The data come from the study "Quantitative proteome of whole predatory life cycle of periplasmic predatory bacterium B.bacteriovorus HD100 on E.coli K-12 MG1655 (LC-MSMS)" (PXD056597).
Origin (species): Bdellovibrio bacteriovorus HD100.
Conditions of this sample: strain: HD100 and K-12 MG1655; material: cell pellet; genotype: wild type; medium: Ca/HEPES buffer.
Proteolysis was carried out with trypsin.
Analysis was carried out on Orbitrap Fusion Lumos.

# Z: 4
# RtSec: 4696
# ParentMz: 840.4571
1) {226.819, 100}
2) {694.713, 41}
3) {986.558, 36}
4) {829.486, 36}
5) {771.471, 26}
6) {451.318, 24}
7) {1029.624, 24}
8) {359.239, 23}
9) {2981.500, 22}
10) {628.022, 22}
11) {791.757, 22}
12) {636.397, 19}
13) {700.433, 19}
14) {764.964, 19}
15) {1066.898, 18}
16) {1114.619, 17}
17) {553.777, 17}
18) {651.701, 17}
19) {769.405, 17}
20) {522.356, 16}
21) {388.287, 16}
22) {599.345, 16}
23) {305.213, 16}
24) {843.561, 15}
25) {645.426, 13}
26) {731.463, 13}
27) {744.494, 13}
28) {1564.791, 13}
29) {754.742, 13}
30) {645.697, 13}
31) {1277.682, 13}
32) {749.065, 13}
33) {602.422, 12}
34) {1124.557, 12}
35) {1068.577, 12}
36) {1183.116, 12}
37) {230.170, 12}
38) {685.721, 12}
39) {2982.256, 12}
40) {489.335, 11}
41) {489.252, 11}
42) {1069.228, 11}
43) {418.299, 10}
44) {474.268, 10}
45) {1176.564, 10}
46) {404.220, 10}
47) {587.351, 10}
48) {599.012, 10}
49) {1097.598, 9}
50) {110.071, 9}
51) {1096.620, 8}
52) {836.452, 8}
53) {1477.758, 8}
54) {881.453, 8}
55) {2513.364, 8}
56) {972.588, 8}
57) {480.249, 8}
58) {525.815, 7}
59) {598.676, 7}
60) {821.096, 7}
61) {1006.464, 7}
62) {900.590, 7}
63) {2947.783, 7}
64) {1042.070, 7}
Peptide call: (tmtpro)-AILETYTK(tmtpro)EHSAEYQSQALIDLAR (near certain, 98%)
Explained intensity: 45%; Bonds covered: 17 of 23; From protein: 2-methylcitrate dehydratase (Bd2500, Q6MKA6); Neutral mass: 3357.799 Da; Residues whose order the peaks leave open: A1-I2, T5-T7, S16-Q17, L22-R24
Peak identities:
- immonium H, 110.071
- whole tag, 305.213
- y3, 359.239
- y4, 474.268
- b2, 489.335
- y5, 587.351
- b10^3+, 599.012
- b10^3+ isotope, 599.345
- b3, 602.422
- b11^3+, 628.022
- b12^3+, 651.701
- b13^3+, 694.713
- y6, 700.433
- b4, 731.463
- b14^3+, 749.065
- b8^2+, 764.964
- y7, 771.471
- b15^3+, 791.757
- b9^2+, 829.486
- y9, 986.558
- b7, 1096.620
- y10-NH3, 1097.598
- y10, 1114.619
- y11, 1277.682
- y13, 1477.758
- y14, 1564.791
Likely also present: (tmtpro)-IINVVGEPIDEM(ox)GPVNAK(tmtpro), charge 3, m/z 840.47; its peaks: y1 451.318, y2 522.356, y3 636.397, b3 645.426, b4 744.494, b5 843.561, b7 1029.624